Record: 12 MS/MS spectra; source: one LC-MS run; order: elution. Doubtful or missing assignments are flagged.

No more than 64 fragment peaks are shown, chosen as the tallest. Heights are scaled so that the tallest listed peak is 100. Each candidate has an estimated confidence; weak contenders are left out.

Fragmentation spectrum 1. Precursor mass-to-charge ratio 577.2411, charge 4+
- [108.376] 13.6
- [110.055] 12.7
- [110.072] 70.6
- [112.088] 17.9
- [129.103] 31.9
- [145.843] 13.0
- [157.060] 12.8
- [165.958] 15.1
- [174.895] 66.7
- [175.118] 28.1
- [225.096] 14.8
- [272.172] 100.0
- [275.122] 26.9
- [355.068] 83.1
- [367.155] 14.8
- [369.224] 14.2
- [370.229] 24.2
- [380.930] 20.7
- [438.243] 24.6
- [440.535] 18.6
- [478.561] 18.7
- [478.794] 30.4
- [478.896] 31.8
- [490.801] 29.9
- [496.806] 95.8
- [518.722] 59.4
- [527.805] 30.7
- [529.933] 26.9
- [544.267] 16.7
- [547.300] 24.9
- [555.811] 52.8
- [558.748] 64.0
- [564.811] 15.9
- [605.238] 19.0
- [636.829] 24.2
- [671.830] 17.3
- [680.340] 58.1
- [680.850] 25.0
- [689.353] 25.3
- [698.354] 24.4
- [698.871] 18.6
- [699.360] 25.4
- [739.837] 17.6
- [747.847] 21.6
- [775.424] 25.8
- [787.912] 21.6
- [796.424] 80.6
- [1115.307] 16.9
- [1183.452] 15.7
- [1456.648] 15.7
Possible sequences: {"HHSSS(ph)SQSGSSIQRHSPS(ph)PR": "outside chance", "HHSSSS(ph)QSGSSIQRHSPS(ph)PR": "outside chance", "HHS(ph)SSSQSGSSIQRHSPS(ph)PR": "outside chance", "HHSS(ph)SSQSGSSIQRHSPS(ph)PR": "outside chance"}
Observed mass: 2304.935 Da
Ions assigned (top candidate):
272.17,y2
110.07,immonium H
175.12,y1
275.12,b2
689.35,y13-H3PO4++
438.24,y4-H3PO4
605.24,b6-H3PO4
112.09,immonium R-NH3
367.16,b7-H3PO4++
225.10,b4++

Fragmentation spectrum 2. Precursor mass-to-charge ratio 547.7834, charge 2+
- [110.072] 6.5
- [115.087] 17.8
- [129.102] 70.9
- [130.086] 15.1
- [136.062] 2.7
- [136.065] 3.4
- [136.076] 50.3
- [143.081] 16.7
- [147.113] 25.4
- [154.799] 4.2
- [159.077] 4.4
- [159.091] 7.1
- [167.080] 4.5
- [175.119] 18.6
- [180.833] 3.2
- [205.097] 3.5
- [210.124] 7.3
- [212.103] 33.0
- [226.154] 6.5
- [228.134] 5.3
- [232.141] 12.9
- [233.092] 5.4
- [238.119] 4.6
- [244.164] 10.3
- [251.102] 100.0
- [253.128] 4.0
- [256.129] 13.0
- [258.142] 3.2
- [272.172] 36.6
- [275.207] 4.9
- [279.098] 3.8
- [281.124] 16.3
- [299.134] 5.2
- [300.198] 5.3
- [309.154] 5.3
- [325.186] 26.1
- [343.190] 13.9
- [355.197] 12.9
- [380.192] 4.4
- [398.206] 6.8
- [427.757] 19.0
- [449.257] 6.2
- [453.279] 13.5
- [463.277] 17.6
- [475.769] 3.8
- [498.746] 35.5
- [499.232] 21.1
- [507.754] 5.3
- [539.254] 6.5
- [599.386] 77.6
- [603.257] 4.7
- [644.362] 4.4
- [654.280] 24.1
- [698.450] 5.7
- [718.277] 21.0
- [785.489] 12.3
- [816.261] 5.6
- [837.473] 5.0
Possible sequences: {"AAS(ph)SVPNLKK": "secure"}
Calculated mass: 1093.5533 Da
Mass error: -0.9 ppm
Share of listed intensity explained: 42%
Observed mass: 1093.552 Da
Ions assigned:
599.39,y5
129.10,y1-H2O
212.10,b3-H3PO4
325.19,internal PNL
147.11,y1
427.76,y8-H3PO4++
115.09,a2
463.28,y9-H3PO4++
143.08,b2
130.09,y1-NH3
453.28,internal PNLK
785.49,y7
398.21,b5-H3PO4
698.45,y6
300.20,y5++
299.13,b4-H3PO4
275.21,y2

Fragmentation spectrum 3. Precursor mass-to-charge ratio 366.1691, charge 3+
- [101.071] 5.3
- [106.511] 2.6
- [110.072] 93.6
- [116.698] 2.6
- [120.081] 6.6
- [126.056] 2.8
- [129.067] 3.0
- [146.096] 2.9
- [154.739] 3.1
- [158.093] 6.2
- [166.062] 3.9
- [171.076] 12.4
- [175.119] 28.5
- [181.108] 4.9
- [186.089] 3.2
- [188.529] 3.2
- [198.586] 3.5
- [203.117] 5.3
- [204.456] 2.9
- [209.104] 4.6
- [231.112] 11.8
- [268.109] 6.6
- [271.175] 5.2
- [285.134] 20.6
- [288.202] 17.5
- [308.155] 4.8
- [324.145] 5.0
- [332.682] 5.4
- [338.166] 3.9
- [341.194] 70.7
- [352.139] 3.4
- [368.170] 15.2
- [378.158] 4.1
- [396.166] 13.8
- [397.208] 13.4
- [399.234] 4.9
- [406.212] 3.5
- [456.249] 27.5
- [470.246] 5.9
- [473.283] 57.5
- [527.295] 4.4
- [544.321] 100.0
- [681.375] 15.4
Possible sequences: {"S(ph)TFHAGQLR": "uncertain", "ST(ph)FHAGQLR": "uncertain"}
Observed mass: 1095.485 Da
Ions assigned (top candidate):
544.32,y5
110.07,immonium H
341.19,y6++
473.28,y4
175.12,y1
285.13,internal FH
288.20,y2
681.38,y6
171.08,b2-H3PO4
120.08,immonium F
158.09,y1-NH3
332.68,y6-NH3++
101.07,immonium Q
271.18,y2-NH3
181.11,internal HA-CO
399.23,y3-NH3
209.10,internal HA
527.30,y5-NH3
406.21,y7-NH3++
129.07,internal AG

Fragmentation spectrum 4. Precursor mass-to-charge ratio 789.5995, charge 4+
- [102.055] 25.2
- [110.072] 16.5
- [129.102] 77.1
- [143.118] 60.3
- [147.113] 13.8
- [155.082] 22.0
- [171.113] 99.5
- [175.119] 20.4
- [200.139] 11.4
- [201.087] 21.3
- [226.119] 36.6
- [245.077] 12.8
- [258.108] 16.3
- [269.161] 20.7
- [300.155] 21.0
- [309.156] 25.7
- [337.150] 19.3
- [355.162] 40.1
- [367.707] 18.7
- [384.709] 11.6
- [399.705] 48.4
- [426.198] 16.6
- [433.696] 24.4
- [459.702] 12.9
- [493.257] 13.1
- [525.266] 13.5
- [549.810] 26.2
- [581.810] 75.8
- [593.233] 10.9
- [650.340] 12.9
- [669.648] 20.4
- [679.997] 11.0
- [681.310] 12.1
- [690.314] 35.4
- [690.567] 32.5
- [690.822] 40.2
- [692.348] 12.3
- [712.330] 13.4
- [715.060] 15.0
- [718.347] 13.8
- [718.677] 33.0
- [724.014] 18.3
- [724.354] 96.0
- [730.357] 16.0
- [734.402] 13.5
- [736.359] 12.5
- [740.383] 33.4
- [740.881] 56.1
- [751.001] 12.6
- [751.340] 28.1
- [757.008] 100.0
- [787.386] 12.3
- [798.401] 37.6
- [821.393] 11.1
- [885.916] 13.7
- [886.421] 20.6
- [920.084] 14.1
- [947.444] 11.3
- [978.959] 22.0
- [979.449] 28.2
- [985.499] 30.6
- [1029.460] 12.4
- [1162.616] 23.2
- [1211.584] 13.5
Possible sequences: {"VAEPGAEATSSTGEES(ph)GSEHPPAVPM(ox)HNKR": "favoured", "VAEPGAEATSSTGEESGS(ph)EHPPAVPM(ox)HNKR": "outside chance"}
Observed mass: 3154.369 Da
Ions assigned (top candidate):
171.11,b2
581.81,y10++
143.12,a2
399.71,y6++
355.16,internal AEPG
798.40,y6
226.12,internal PGA
549.81,y10-CH4SO++
102.06,immonium E
1162.62,y10
978.96,y18-H3PO4++
300.16,b3
886.42,y16-H3PO4++ isotope
175.12,y1
367.71,y6-CH4SO++
426.20,internal PGAEA
110.07,immonium H
258.11,internal GAE
885.92,y16-H3PO4++
525.27,b6
734.40,y6-CH4SO
650.34,y11++
821.39,y15-H3PO4++

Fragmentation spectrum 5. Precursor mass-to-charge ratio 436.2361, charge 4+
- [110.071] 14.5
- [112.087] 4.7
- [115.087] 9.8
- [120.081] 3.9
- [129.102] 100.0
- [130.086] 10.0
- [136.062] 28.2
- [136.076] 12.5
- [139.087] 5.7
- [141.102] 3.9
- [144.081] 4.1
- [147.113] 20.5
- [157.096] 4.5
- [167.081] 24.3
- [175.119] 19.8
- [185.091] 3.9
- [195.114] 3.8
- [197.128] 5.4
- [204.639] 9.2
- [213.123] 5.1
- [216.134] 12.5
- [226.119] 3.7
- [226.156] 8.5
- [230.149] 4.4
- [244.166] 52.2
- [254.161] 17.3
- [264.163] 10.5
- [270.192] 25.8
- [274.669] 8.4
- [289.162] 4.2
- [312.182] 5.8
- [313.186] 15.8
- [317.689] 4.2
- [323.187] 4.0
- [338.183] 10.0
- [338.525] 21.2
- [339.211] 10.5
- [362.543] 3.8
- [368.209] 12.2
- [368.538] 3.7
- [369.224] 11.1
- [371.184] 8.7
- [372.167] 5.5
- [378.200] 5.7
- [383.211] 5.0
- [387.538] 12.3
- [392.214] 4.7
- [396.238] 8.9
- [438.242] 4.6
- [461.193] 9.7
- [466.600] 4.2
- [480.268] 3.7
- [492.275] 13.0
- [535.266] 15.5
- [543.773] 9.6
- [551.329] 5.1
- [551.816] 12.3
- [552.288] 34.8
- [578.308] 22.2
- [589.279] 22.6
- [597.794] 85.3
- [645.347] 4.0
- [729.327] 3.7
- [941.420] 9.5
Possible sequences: {"KTPSKPPAQLS(ph)PSVPK": "probable"}
Calculated mass: 1740.9175 Da
Mass error: -1.3 ppm
Share of listed intensity explained: 26%
Observed mass: 1740.915 Da
Ions assigned:
129.10,y1-H2O
244.17,y2
147.11,y1
551.82,y11-H3PO4++
264.16,y5++
130.09,y1-NH3
226.16,y2-H2O
213.12,b2-NH3
230.15,b2

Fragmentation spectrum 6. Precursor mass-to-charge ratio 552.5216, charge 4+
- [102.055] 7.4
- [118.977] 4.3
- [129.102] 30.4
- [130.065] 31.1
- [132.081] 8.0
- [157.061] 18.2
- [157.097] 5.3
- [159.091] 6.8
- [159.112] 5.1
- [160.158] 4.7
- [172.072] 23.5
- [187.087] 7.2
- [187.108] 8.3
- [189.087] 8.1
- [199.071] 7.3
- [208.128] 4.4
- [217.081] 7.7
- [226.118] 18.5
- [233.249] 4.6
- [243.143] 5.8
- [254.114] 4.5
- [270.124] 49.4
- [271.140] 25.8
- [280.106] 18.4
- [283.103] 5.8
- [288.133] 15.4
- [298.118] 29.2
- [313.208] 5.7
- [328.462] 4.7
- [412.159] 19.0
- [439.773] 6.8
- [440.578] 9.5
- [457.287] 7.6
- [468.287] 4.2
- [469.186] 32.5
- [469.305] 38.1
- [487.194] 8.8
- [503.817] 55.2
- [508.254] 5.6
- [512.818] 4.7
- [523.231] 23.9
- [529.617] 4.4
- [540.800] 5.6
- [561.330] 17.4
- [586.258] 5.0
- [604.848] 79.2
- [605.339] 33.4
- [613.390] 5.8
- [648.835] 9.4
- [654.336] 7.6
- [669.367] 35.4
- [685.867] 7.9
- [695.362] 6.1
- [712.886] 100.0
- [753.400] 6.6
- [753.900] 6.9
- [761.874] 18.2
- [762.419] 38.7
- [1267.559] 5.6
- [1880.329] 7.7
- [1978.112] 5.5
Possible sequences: {"EWNGVVSESDS(ph)PVKRPGRK": "secure"}
Calculated mass: 2206.0532 Da
Mass error: +1.9 ppm
Share of listed intensity explained: 65%
Observed mass: 2206.057 Da
Ions assigned:
712.89,y13-H3PO4++
604.85,y11-H3PO4++
503.82,y9-H3PO4++
762.42,y14-H3PO4++
469.31,y8++
669.37,y12-H3PO4++
469.19,b4-H2O
129.10,y1-H2O
298.12,b2-H2O
271.14,internal NGV
172.07,internal NG
412.16,b3-H2O
761.87,y13++
561.33,y10-H3PO4++
288.13,a2
487.19,b4
187.11,internal VS
189.09,internal SE-CO
217.08,internal SE
457.29,y4
102.06,a1
199.07,internal SE-H2O
159.09,immonium W
613.39,y5
313.21,y8+++
508.25,y13+++
157.10,internal GV
159.11,internal VS-CO
586.26,b5

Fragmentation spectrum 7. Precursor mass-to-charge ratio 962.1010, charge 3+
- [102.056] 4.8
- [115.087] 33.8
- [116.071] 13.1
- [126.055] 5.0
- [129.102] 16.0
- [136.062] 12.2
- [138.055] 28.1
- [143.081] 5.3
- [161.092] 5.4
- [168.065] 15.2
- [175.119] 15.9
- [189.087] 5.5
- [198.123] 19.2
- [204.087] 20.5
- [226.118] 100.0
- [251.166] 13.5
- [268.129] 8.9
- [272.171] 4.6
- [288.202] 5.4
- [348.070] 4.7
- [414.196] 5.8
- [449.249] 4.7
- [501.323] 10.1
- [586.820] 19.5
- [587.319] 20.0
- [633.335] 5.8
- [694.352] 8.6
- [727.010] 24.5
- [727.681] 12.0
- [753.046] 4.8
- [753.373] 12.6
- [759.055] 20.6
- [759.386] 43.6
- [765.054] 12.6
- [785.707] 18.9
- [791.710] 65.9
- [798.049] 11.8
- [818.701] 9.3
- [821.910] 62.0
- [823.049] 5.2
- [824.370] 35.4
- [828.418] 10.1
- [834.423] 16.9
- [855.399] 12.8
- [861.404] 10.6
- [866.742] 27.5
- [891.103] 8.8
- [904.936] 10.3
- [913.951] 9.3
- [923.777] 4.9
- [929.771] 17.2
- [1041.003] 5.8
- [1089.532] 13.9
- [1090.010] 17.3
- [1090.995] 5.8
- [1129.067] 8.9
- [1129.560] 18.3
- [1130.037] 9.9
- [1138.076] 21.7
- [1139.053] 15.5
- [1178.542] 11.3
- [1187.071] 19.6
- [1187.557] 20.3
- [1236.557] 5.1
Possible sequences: {"STPQPPS(ph)GKTT(ph)PNSGDVQVTEDAVRR": "favoured", "STPQPPS(ph)GKT(ph)TPNSGDVQVTEDAVRR": "outside chance"}
Observed mass: 2883.281 Da
Ions assigned (top candidate):
821.91,y15++
587.32,y10++ isotope
1187.07,y22-H3PO4++
586.82,y10++
1090.01,y20-H3PO4++
175.12,y1
251.17,y4++
501.32,y4
913.95,y17-H3PO4++
268.13,b3-H2O
414.20,b4
189.09,b2
161.09,a2
102.06,immonium E

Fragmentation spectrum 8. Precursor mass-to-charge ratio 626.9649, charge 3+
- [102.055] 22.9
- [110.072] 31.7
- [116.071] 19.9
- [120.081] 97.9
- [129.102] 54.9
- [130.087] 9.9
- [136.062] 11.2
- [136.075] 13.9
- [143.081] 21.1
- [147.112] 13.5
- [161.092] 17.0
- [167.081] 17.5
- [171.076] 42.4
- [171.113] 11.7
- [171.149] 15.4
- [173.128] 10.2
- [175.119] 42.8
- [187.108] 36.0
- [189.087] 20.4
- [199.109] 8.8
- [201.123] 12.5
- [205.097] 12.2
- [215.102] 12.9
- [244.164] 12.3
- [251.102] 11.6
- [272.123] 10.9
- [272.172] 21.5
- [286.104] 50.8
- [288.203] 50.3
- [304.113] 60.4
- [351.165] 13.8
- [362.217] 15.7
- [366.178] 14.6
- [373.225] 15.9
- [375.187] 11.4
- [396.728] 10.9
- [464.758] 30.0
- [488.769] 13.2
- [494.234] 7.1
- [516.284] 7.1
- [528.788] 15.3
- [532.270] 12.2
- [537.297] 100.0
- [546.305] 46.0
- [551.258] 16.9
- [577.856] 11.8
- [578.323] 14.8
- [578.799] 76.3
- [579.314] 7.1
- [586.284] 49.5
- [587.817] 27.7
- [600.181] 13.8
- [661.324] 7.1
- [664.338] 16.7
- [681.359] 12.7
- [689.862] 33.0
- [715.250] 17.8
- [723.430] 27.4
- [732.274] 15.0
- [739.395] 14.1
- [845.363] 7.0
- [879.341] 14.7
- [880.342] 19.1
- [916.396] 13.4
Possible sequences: {"STDVGFTPPSS(ph)PPTRPR": "probable"}
Calculated mass: 1877.8673 Da
Mass error: +3.0 ppm
Share of listed intensity explained: 49%
Observed mass: 1877.873 Da
Ions assigned:
537.30,y10-H3PO4++
120.08,immonium F
304.11,b3
286.10,b3-H2O
586.28,y10++
175.12,y1
171.08,b2-H2O
187.11,internal DV-CO
689.86,y13-H3PO4++
587.82,y11-H3PO4++
723.43,y6
272.17,y2
189.09,b2
161.09,a2
362.22,y6++
739.40,y14-H3PO4++
488.77,y9-H3PO4++
215.10,internal DV
205.10,internal GF
171.11,internal TP-CO
272.12,internal DVG
396.73,y7-H3PO4++
199.11,internal TP

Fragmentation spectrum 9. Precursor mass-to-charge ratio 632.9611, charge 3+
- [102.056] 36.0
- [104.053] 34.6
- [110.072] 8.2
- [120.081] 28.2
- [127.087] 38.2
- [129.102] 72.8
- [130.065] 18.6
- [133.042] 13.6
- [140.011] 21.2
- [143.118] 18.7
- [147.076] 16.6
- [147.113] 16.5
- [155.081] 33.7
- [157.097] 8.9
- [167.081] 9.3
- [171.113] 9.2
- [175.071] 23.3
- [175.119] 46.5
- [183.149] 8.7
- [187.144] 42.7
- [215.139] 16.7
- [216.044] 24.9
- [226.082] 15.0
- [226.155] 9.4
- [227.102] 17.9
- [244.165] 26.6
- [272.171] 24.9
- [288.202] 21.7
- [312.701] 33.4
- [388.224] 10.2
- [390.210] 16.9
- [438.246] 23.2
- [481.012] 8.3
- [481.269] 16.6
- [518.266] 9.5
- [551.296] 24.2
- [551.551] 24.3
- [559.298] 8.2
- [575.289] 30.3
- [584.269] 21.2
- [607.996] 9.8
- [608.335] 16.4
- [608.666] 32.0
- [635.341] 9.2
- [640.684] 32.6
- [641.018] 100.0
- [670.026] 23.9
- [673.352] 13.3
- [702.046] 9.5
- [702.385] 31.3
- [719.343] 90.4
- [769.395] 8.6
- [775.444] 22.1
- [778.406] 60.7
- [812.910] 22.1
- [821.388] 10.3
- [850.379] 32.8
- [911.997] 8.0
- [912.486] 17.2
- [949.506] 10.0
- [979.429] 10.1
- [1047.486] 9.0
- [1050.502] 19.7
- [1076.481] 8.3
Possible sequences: {"SSS(ph)PIRLPEMSGGQTNR": "secure"}
Calculated mass: 1895.8561 Da
Mass error: +2.8 ppm
Share of listed intensity explained: 32%
Observed mass: 1895.861 Da
Ions assigned:
719.34,y7
778.41,y14++
175.12,y1
102.06,immonium E
104.05,immonium M
850.38,y8
575.29,y5
175.07,b2
812.91,y15-H3PO4++
390.21,y3
147.08,a2
821.39,b7
979.43,y9
949.51,b9-H3PO4
518.27,y4
1047.49,b9
769.40,y14-H2O++
1076.48,y10

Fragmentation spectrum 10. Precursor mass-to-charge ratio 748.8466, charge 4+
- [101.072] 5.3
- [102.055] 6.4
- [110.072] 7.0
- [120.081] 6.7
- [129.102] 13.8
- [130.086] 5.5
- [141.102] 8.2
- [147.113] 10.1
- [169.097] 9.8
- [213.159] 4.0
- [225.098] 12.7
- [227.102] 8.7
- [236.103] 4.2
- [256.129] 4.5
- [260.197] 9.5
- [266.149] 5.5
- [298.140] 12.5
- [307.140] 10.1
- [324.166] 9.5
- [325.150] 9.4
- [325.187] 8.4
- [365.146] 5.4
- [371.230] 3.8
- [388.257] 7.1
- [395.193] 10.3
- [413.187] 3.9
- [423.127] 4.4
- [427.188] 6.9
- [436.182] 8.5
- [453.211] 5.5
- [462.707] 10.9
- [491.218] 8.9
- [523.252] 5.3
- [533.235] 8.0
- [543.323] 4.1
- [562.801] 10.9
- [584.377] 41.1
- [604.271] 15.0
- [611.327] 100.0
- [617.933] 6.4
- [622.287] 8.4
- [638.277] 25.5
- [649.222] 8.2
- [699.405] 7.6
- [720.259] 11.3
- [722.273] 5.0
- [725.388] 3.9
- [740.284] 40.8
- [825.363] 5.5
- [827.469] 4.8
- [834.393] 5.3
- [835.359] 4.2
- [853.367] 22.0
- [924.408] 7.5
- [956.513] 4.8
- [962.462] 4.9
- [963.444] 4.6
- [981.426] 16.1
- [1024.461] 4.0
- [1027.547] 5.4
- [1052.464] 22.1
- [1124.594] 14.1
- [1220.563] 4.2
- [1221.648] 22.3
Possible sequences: {"SHVEDGDIAGAPASS(ph)PEAPPAEQDPVQLK": "favoured", "SHVEDGDIAGAPAS(ph)SPEAPPAEQDPVQLK": "outside chance"}
Observed mass: 2991.357 Da
Ions assigned (top candidate):
611.33,y11++
584.38,y5
740.28,b7
638.28,internal PPAEQD
1221.65,y11
1052.46,b11
853.37,b8
981.43,b10
1124.59,y10
129.10,y1-H2O
225.10,b2
298.14,internal PEA
462.71,b9++
562.80,y10++
395.19,internal PEAP
147.11,y1
169.10,internal AP
260.20,y2
324.17,b3
491.22,b10++
227.10,internal PE
325.19,internal PVQ
649.22,internal PASS(ph)PE
141.10,internal AP-CO
699.41,y6
924.41,b9
388.26,y3
110.07,immonium H
427.19,b8++
102.06,immonium E
266.15,internal APP
130.09,y1-NH3
453.21,b4
1027.55,y9
523.25,internal PPAEQ
834.39,y15-H2O++
101.07,immonium Q
722.27,b7-H2O
956.51,y8
827.47,y7
256.13,internal PAS
423.13,internal PASS(ph)
835.36,b8-H2O
1220.56,b13
371.23,y3-NH3

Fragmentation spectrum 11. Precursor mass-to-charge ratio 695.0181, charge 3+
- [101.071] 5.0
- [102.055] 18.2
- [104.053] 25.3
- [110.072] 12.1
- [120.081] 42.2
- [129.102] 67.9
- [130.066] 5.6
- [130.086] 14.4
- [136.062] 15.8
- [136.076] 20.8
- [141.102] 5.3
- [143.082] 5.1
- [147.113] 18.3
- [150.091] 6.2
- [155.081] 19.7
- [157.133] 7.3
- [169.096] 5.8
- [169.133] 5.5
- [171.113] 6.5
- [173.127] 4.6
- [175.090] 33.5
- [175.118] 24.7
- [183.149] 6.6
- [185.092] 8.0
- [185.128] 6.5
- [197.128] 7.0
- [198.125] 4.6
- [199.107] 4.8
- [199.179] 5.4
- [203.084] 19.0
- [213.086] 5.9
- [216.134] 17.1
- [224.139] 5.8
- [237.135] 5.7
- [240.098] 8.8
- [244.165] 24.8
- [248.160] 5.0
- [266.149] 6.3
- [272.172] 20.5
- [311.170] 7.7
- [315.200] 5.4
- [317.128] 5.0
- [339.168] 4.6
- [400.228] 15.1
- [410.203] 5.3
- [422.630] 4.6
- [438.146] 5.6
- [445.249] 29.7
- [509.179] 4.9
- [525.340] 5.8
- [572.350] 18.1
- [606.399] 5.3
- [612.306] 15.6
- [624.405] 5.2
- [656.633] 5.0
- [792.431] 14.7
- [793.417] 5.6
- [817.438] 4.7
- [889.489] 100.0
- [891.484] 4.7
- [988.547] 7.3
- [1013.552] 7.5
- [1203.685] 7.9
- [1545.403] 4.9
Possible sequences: {"MANSS(ph)PVLSKVPGYGLQVR": "favoured", "MANS(ph)SPVLSKVPGYGLQVR": "outside chance"}
Observed mass: 2082.032 Da
Ions assigned (top candidate):
889.49,y8
175.09,a2
445.25,y8++
104.05,immonium M
175.12,y1
136.08,immonium Y
203.08,b2
572.35,y5
792.43,y7
1203.69,y11
988.55,y9
525.34,internal PVLSK
315.20,internal SKV
624.41,internal PVLSKV
101.07,immonium Q
317.13,b3

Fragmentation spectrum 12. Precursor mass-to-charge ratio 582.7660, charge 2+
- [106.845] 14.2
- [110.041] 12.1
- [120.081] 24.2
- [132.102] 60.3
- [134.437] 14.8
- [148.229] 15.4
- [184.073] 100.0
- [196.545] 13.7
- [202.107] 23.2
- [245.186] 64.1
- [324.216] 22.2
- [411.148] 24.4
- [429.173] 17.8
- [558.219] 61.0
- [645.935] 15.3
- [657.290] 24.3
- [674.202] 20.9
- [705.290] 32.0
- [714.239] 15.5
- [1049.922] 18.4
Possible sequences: {"FS(ph)TEEFVLL": "uncertain", "FST(ph)EEFVLL": "uncertain"}
Observed mass: 1163.517 Da
Ions assigned (top candidate):
245.19,y2
132.10,y1
120.08,immonium F
674.20,b5

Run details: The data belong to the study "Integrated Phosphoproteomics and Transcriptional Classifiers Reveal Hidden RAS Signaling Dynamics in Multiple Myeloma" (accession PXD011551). Organism: Homo sapiens. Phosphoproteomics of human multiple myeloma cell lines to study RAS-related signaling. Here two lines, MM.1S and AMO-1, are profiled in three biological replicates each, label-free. Experimental condition: health: multiple myeloma; strain: AMO-1; extract: phosphopeptide enrichment (Fe3+-IMAC). Protein cleavage by trypsin. Spectra were acquired by HCD fragmentation; the instrument was Q Exactive Plus.